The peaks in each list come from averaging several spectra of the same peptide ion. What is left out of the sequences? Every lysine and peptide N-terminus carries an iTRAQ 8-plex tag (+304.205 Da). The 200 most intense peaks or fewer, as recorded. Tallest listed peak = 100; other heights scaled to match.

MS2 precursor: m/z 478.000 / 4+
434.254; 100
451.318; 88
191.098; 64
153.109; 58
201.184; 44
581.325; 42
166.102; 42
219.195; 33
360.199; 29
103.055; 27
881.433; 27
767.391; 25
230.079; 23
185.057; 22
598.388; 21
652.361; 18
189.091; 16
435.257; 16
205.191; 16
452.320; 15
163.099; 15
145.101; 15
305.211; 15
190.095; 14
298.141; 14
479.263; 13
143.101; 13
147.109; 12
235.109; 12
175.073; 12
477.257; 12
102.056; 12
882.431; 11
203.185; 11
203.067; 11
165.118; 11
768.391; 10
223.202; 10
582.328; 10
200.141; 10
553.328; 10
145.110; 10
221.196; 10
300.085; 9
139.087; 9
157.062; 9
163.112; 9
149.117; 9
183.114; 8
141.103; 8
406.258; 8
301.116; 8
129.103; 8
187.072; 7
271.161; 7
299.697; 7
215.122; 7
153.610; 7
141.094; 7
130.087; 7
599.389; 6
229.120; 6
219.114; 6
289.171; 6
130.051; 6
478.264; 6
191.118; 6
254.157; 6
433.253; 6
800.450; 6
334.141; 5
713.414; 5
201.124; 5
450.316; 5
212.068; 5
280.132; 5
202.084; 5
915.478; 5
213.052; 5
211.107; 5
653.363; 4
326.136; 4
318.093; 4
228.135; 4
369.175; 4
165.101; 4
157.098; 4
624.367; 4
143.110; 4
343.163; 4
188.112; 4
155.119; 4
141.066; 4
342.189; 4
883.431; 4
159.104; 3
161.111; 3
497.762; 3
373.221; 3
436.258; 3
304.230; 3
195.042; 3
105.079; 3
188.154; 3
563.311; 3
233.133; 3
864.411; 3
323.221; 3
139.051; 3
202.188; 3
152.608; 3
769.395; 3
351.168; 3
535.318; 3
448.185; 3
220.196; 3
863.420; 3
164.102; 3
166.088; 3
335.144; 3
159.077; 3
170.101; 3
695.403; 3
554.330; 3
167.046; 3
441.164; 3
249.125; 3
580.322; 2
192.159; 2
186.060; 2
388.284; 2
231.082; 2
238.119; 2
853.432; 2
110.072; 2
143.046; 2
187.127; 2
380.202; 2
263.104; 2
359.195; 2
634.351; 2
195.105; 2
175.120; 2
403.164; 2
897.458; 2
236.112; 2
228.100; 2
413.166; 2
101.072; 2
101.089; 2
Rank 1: EFADNLDSDFK - 0.99
Chemical formula: C71[13C]14H129N19[15N]2O28
Monoisotopic mass: 1907.9726 Da
Cleavages seen: 10 of 10
From protein: Small ribosomal subunit protein uS3 (rpsC, P0A7V3)
Location: 28-38
Taxon: Escherichia coli
Ions assigned: [(102.056, "immonium E"), (299.697, "y_2(2+)"), (300.085, "int. DSD-H2O"), (301.116, "int. ADN"), (305.211, "cleaved tag"), (318.093, "int. DSD"), (334.141, "int. FAD"), (335.144, "int. FAD isotope"), (343.163, "int. DNL"), (406.258, "a_1"), (434.254, "b_1"), (435.257, "b_1 isotope"), (436.258, "b_1 2nd isotope"), (448.185, "int. FADN"), (451.318, "y_1"), (452.320, "y_1 isotope"), (553.328, "a_2"), (554.330, "a_2 isotope"), (563.311, "b_2-H2O"), (581.325, "b_2"), (582.328, "b_2 isotope"), (598.388, "y_2"), (599.389, "y_2 isotope"), (624.367, "a_3"), (634.351, "b_3-H2O"), (652.361, "b_3"), (653.363, "b_3 isotope"), (695.403, "y_3-H2O"), (713.414, "y_3"), (767.391, "b_4"), (768.391, "b_4 isotope"), (769.395, "b_4 2nd isotope"), (800.450, "y_4"), (853.432, "a_5"), (863.420, "b_5-H2O"), (864.411, "b_5-NH3"), (881.433, "b_5"), (882.431, "b_5 isotope"), (883.431, "b_5 2nd isotope"), (897.458, "y_5-H2O"), (915.478, "y_5")]

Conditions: Sample: Escherichia coli. Precursor fragmentation: HCD.